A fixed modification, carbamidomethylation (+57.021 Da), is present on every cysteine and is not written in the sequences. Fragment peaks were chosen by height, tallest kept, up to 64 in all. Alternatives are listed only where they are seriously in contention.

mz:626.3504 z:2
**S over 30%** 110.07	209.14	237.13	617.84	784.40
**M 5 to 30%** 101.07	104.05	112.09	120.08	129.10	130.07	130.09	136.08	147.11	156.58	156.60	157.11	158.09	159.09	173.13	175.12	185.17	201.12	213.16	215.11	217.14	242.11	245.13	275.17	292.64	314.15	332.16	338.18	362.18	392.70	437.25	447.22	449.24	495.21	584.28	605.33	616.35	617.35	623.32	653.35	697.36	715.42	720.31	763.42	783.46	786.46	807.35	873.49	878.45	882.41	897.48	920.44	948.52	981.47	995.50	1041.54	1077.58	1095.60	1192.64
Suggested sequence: RFVNVVASFGR (secure)
PTMs: none
Formula: C57H90N18O14
Monoisotopic mass: 1250.6884 Da
Matched intensity: 31%
Bonds covered: 7 of 10
Source protein: Ubiquitin-like domain-containing protein (PSYICH_LOCUS6003, A0A9P0CRT9)
Observed mass: 1250.686 Da
Residues whose order the peaks leave open: V3-V5, F9-G10
Annotation:
* 175.12 = y1+
* 948.52 = y9+
* 1095.60 = y10+
* 616.35 = b5+
* 715.42 = b6+
* 786.46 = b7+
* 873.49 = b8+
* 437.25 = b8++
* 1077.58 = b10+
* 157.11 = y1-H2O+
* 158.09 = y1-NH3+
* 215.11 = y2-NH3+
* 362.18 = y3-NH3+
* 617.35 = precursor-H2O++
* 617.84 = precursor-NH3++
* 112.09 = immonium R-NH3
* 120.08 = immonium F
Further peaks fit a co-eluting peptide: LSMLSPQGMCK, charge 2, m/z 626.30; its peaks: y1+ 147.11, b2+ 201.12, b3+ 332.16, y4+ 495.21, y6+ 720.31, y7+ 807.35

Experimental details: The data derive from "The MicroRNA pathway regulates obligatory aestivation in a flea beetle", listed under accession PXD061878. Organism of origin: Psylliodes chrysocephalus. Sample conditions: material: whole body, adult females (pool of 4). Proteins were proteolysed with trypsin. The peptide ions were fragmented by HCD; the mass spectrometer was Q Exactive.